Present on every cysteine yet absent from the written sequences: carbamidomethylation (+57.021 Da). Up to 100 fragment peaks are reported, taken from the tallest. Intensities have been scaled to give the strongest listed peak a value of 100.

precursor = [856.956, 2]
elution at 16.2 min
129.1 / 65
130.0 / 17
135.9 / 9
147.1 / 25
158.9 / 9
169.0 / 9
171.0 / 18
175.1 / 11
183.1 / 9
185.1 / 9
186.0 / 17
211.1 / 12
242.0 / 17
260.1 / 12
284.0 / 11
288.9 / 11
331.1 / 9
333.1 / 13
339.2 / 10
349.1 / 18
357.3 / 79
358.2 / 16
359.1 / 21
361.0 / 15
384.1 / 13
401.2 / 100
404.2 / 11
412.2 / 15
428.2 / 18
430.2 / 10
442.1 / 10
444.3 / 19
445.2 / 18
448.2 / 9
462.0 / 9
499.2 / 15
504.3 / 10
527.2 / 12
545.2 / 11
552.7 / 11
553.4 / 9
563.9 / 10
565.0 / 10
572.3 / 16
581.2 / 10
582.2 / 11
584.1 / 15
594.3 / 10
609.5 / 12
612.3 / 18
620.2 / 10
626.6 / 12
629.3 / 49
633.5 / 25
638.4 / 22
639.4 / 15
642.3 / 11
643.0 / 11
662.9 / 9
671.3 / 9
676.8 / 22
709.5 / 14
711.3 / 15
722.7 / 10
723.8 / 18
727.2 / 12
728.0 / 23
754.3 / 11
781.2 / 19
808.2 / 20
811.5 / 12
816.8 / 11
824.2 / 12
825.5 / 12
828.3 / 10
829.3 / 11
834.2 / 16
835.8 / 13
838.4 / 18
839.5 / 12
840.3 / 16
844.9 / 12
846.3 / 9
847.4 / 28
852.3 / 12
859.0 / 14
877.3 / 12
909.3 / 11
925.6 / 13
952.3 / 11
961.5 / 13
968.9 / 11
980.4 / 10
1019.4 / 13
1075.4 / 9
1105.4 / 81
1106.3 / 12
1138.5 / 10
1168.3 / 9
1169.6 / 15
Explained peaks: y1-18 at 129.1, y1 at 147.1, b2-18 at 171.0, b3-18 at 242.0, b3 or y2 at 260.1, a4 at 333.1, y3-18 at 339.2, y3 at 357.3, y3 M+1 at 358.2, b4 at 361.0, y4 at 428.2, b5-18 at 430.2, b5 at 448.2, b6-18 at 527.2, b6 at 545.2, y6 at 638.4, y7 at 709.5, b11 at 1075.4
Top hit: TSATSPTDKDAPLAPLK [99%]
Share of listed intensity explained: 23%
Bonds covered: 8 of 16
From protein: PNUTSDm protein (PNUTS, Q70HU3)
Residues the ladder does not order: T1-T4, T7-D10, P12-L13, P15-L16

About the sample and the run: Species in the dataset: Drosophila melanogaster and Homo sapiens. The study identifies INTS13 germline variants in families with an oral-facial-digital ciliopathy and tests how they affect Integrator complex assembly. These runs are affinity pull-downs from nuclear extracts of S2 cells expressing tagged wild-type INTS13, the two patient-derived INTS13 variants, or INTS15, compared with control pull-downs, to identify co-purifying Integrator subunits. Recorded for this sample: strain: S2. The digest was prepared with trypsin. Instrument = Orbitrap Fusion. Expect fragment mass errors of up to 0.5 m/z.